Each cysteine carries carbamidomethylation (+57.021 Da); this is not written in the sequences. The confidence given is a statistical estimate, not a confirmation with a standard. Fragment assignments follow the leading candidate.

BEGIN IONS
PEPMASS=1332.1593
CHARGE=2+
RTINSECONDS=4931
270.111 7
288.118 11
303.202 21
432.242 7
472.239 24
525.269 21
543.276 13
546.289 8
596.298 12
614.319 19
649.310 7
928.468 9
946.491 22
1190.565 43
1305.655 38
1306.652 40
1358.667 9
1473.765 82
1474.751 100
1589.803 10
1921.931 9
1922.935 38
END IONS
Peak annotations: 303.20 = y3+ +GVK, 432.24 = y4+ +E, 546.29 = y5+ +N, 946.49 = y9+, 1305.66 = y12+ +PYV, 1473.77 = y14+ +PA, 1921.93 = y18+, 288.12 = b3+ +DAT, 472.24 = b5+ +LA, 543.28 = b6+ +A, 614.32 = b7+ +A, 928.47 = b10+ +KGE, 1190.57 = b12+ +FD, 1358.67 = b14+ +PA, 270.11 = b3-H2O+, 525.27 = b6-H2O+, 596.30 = b7-H2O+, 1306.65 = y12+ isotope
Best candidate: DATLAAAKGEFDPAPYVGTLENEGVK, probable, 90%
Modifications: none | Error: -3.2 ppm | Share of listed intensity explained: 72% | Bonds covered: 12 of 25 | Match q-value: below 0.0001 | Precursor neutral mass: 2662.304 Da

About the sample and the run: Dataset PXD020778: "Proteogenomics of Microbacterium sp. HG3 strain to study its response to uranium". The sample under study is from Microbacterium sp. Sample conditions: strain: HG3. Cleavage enzyme: trypsin. Instrument used: Q Exactive HF.